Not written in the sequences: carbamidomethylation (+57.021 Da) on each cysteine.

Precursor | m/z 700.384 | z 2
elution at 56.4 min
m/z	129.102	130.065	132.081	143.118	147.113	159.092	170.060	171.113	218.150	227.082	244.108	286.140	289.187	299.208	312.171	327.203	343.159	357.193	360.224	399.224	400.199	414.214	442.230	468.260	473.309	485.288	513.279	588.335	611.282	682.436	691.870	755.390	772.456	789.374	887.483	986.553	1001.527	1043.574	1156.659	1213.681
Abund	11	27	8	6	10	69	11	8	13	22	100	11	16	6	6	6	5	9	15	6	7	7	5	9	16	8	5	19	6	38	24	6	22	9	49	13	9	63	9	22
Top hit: WGIGVDAIDLAAAK
P(correct): 99%
PTMs: none | Calculated mass: 1398.7507 Da | Explained intensity: 76% | Backbone bonds with an ion: 12 of 13 | From protein: D-isomer specific 2-hydroxyacid dehydrogenase family (slr2123, P73990) | Position in protein: 80-93 | Organism: Synechocystis sp. | Measured neutral mass: 1398.753 Da | Order not shown by the fragments: A7-I8
Identified fragments: y1-H2O+ at 129.102, int GI-CO at 143.118, y1+ at 147.113, immonium W at 159.092, int GI at 171.113, y2+ at 218.150, b2+ at 244.108, int VDA at 286.140, y3+ at 289.187, int GIGV at 327.203, int GVDA at 343.159, b3+ at 357.193, y4+ at 360.224, int VDAI at 399.224, b4+ at 414.214, y5+ at 473.309, a5+ at 485.288, b5+ at 513.279, y6+ at 588.335, precursor-NH3++ at 691.870, y8+ at 772.456, y9+ at 887.483, y10+ at 986.553, y11+ at 1043.574, y12+ at 1156.659, y13+ at 1213.681

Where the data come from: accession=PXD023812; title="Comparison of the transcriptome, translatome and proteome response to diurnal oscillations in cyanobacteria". In terms of species, the sample is from Synechocystis sp. PCC 6803 substr. GT-I. Sample details: strain: PCC 6803 substrain GT-I; material: cells; medium: BG-11; setting: turbidostat photobioreactor, artificial day-night light regime, 7% CO2. The digestion used trypsin. Instrument: Q Exactive HF; fragmentation: HCD.